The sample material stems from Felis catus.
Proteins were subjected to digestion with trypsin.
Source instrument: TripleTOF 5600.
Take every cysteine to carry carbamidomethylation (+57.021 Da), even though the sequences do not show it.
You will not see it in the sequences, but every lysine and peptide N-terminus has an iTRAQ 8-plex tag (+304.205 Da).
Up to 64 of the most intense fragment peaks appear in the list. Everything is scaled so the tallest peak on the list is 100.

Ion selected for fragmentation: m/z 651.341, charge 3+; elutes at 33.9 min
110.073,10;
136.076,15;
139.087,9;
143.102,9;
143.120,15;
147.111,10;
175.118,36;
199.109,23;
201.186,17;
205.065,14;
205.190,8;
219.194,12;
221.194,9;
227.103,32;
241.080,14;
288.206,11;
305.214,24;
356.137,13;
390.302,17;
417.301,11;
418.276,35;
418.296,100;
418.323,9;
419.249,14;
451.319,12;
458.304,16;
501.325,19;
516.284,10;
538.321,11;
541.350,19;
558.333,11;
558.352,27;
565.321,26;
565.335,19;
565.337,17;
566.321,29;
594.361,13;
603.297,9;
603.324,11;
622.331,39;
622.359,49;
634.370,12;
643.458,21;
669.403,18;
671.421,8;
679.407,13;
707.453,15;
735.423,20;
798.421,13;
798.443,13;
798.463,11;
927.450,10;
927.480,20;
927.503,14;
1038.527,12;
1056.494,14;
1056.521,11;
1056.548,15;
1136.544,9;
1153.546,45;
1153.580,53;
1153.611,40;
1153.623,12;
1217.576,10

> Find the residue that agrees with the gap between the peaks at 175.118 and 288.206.
That is a gap of 113.088, so it matches leucine or isoleucine (L/I) (residue mass 113.084).

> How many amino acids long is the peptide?
Peptide length = 14 residues.

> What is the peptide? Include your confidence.
1. IM(ox)GIPEEEQM(ox)GLLR (0.99)

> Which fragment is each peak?
b1 at 418.296, y10-CH4SO at 1153.580, b3 at 622.359, y1 at 175.118, b3-CH4SO at 558.352, tag ion at 305.214, b4 at 735.423, y8-CH4SO at 927.480, b2 at 565.335, y6-CH4SO at 669.403, a1 at 390.302, y4 at 458.304, y7-CH4SO at 798.443, a3 at 594.361, y2 at 288.206, y9-CH4SO at 1056.521, y10 at 1217.576